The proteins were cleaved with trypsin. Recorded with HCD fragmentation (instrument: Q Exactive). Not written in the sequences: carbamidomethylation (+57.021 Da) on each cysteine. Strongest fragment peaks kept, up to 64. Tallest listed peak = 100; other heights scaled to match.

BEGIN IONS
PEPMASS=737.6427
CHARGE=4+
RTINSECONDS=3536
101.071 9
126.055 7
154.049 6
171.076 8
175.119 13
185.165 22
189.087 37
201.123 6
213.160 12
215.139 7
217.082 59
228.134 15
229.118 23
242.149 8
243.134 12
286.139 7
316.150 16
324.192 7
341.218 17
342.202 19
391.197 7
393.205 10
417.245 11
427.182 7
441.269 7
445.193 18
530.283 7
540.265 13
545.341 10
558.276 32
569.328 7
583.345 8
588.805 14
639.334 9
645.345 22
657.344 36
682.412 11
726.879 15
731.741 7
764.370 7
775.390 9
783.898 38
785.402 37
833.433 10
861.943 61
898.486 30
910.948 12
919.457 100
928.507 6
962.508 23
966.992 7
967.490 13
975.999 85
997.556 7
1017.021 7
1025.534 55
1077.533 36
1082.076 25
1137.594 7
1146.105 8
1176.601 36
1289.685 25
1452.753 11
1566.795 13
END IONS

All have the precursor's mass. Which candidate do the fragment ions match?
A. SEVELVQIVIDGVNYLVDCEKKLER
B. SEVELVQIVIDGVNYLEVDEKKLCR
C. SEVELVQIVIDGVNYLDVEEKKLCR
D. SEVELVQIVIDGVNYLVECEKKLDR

Answer: A, SEVELVQIVIDGVNYLVDCEKKLER. Totals of matched b and y ions: 28 for A, 24 for B, 25 for C and 25 for D.

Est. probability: 99%
Peak annotations:
- 101.071: imm Q
- 175.119: y1
- 185.165: internal LV-CO
- 189.087: a2
- 201.123: internal EV-CO
- 213.160: internal LV
- 215.139: internal EL-CO
- 217.082: b2
- 228.134: internal VQ
- 229.118: internal EV
- 242.149: internal QI
- 243.134: internal EL
- 286.139: internal IDG
- 316.150: b3
- 324.192: internal VEL-H2O
- 341.218: internal LVQ
- 342.202: internal VEL
- 391.197: internal NYL
- 417.245: y3
- 427.182: b4-H2O
- 441.269: internal VELV
- 445.193: b4
- 530.283: a5
- 540.265: b5-H2O
- 545.341: y4
- 558.276: b5
- 588.805: y9^2
- 639.334: b6-H2O
- 645.345: y10^2
- 657.344: b6
- 726.879: y11^2
- 775.390: y12-NH3^2
- 783.898: y12^2
- 785.402: b7
- 833.433: y13^2
- 861.943: y14^2
- 898.486: b8
- 910.948: y15-NH3^2
- 919.457: y15^2
- 962.508: y7
- 966.992: y16-H2O^2
- 967.490: y16-NH3^2
- 975.999: y16^2
- 997.556: b9
- 1017.021: y17-NH3^2
- 1025.534: y17^2
- 1077.533: y8
- 1082.076: y18^2
- 1137.594: y19-NH3^2
- 1146.105: y19^2
- 1176.601: y9
- 1289.685: y10
- 1452.753: y11
- 1566.795: y12